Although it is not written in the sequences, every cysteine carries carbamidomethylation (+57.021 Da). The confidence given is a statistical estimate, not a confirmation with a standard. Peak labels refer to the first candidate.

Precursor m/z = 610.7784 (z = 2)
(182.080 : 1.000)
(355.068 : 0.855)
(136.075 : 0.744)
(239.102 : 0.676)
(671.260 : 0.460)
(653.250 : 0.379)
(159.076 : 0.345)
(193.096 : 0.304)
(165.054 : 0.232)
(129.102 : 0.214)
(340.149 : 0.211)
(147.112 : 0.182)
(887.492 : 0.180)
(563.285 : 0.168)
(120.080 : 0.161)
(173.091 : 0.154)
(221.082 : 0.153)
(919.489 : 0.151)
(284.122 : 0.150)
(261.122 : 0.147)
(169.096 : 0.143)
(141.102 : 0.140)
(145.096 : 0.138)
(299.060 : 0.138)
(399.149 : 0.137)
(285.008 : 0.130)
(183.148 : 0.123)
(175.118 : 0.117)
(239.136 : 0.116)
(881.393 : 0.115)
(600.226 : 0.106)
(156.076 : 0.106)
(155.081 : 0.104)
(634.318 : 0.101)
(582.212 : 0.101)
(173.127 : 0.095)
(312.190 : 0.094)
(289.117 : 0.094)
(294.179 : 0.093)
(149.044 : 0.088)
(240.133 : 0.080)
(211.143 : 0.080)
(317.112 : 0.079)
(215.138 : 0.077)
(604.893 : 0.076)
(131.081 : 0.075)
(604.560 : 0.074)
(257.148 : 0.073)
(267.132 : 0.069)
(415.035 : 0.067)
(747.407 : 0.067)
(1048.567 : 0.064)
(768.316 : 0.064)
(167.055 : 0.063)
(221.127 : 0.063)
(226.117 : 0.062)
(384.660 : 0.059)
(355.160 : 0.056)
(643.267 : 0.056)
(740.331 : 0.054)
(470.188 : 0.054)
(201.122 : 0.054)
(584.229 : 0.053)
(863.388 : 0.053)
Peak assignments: 182.08 = y1 +Y, 239.10 = y2 +G, 340.15 = y3 +T, 169.10 = b2 +AP, 240.13 = b3 +A, 355.16 = b4 +D, 470.19 = b5 +D, 584.23 = b7 +GG, 671.26 = b8 +S, 768.32 = b9 +P, 881.39 = b10 +I, 653.25 = b8-H2O, 863.39 = b10-H2O, 141.10 = a2, 643.27 = a8, 284.12 = int PAD, 294.18 = int PIT-H2O, 312.19 = int PIT, 399.15 = int PADD, 136.08 = imm Y
Candidate: APADDGGSPITGY (confidence 90%)
PTMs: none | Elemental formula: C52H77N13O21 | Monoisotopic mass: 1219.5357 Da | Precursor mass error: +5.4 ppm | Intensity explained: 44% | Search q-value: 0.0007 | Protein's organism: Mus musculus | Specificity: one end was not made by the enzyme

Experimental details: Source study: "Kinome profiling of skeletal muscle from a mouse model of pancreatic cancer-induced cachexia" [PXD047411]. The sample was obtained from Mus musculus. Conditions of this sample: strain: C57BL/6J; material: quadriceps muscle; extract: multiplexed kinase inhibitor bead enrichment. Digested with trypsin. The mass spectrometer used was Q Exactive HF, with HCD as the fragmentation method.